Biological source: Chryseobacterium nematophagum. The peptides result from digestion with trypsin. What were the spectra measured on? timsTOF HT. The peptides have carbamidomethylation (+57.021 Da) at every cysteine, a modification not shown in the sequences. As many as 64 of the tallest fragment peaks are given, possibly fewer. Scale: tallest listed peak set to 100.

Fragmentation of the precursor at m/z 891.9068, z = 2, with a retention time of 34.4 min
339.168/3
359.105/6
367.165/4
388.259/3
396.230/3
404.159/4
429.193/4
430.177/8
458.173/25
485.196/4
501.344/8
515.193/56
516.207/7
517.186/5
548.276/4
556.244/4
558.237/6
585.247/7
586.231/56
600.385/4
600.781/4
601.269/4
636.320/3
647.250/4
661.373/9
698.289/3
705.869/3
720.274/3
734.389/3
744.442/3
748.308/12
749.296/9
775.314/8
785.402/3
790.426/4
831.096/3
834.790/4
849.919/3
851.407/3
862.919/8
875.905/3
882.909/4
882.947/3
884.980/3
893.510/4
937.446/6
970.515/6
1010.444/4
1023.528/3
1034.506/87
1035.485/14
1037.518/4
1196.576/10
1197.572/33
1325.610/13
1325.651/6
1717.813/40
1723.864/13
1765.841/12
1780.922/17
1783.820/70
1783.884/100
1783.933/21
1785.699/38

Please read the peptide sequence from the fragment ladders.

For precursor m/z 891.9068 and charge 2+: neutral mass 1781.799 Da.

y ladder as read from the C-terminus, with water plus a proton (19.018) as the base:
y(n) 388.259: +369.241 = a stretch of undetermined residues
y(n) 501.344: +113.085 = L/I
y(n) 661.373: +160.029 = C(+57.02)
y(n) 790.426: +129.053 = E
y(n) 937.446: +147.020 = M(+15.99)
y(n) 1034.506: +97.060 = P
y(n) 1197.572: +163.066 = Y
The last y ion falls 585.23 short of MH+, which corresponds to a stretch of undetermined residues

b ladder, read from the N-terminal end, beginning with a proton (1.007):
b(n) 359.105: +358.098 = a stretch of undetermined residues
b(n) 458.173: +99.068 = V
b(n) 515.193: +57.020 = G
b(n) 586.231: +71.038 = A
b(n) 749.296: +163.065 = Y

From these steps alone: {358.098}VGAYPM(ox)ECL{369.241}. Leu and Ile weigh the same, so both are written L.

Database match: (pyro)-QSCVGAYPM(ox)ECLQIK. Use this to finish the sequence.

358.098 Da is (pyro)-QSC(cam), whose residues add up to 358.095.
369.241 Da is QIK, whose residues add up to 369.238.
Its calculated mass is 1781.779 Da, and the precursor gives 1781.799.

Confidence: very strong, 99%
Assignments: 359.105 -> b3, 388.259 -> y3, 404.159 -> internal SCVG, 430.177 -> a4, 458.173 -> b4, 501.344 -> y4, 515.193 -> b5, 558.237 -> a6, 586.231 -> b6, 661.373 -> y5, 749.296 -> b7, 775.314 -> internal PM(ox)ECLQ, 790.426 -> y6, 882.909 -> prec-H2O^2+, 937.446 -> y7, 1034.506 -> y8, 1197.572 -> y9, 1325.610 -> y11